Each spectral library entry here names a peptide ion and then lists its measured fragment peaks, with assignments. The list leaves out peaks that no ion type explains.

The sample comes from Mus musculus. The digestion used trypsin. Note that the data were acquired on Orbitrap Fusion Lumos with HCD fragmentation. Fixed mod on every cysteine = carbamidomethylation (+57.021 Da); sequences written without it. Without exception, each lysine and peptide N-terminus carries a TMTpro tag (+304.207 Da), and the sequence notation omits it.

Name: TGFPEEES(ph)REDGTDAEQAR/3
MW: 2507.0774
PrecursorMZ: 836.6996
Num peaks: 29
120.081 54 immonium F
158.092 110 y1-NH3
175.119 400 y1
199.107 61 PE-CO internal
227.103 100 PE internal
229.129 83 y2-NH3
246.156 69 y2
305.214 154 tag ion
357.188 64 y3-NH3
374.215 316 y3
406.262 181 b1
463.283 188 b2
574.294 999 y5
582.357 170 a3
610.352 505 b3
624.283 111 y11++
658.794 119 y12-H3PO4++
689.321 105 y6
723.316 119 y13-H3PO4++
782.365 143 b11-H3PO4++
787.838 117 y14-H3PO4++
804.040 657 precursor-H3PO4+++
847.389 662 y8
900.885 85 y16-H3PO4++
918.914 198 b14-H3PO4++
962.416 176 y9
1002.926 76 y18-H3PO4++
1073.447 76 y10-H2O
1091.461 136 y10
Conf.: 99%

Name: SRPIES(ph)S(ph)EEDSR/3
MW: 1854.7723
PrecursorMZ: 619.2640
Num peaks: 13
112.087 53 immonium R-NH3
158.092 52 y1-NH3
175.119 176 y1
262.151 999 y2
274.677 70 b2++
305.214 114 tag ion
377.178 55 y3
444.267 90 b5++
478.778 126 b6-H3PO4++
506.221 66 y4
531.321 103 b2-NH3
586.606 109 precursor-H3PO4+++
704.284 55 y6-H3PO4
Conf.: 99%

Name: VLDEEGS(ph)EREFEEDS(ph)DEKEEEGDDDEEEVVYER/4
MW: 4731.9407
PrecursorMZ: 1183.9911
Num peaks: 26
175.119 644 y1
304.161 295 y2
305.214 498 tag ion
376.288 338 a1
404.283 582 b1
467.225 423 y3
566.293 333 y4
632.393 999 b3
651.336 206 b9-H3PO4++
665.361 426 y5
761.436 260 b4
794.406 333 y6
890.478 284 b5
918.432 357 b13-H3PO4++
923.446 529 y7
975.947 496 b14-H3PO4++
1016.524 211 b7-H3PO4
1052.487 836 y8
1159.494 477 precursor-H3PO4++++
1159.748 619 precursor-H3PO4++++ 13C
1167.515 737 y9
1193.027 407 y17-H2O++
1202.036 284 y17++
1282.541 561 y10
1294.055 331 y19-H3PO4++
1454.596 559 y12
Conf.: 99%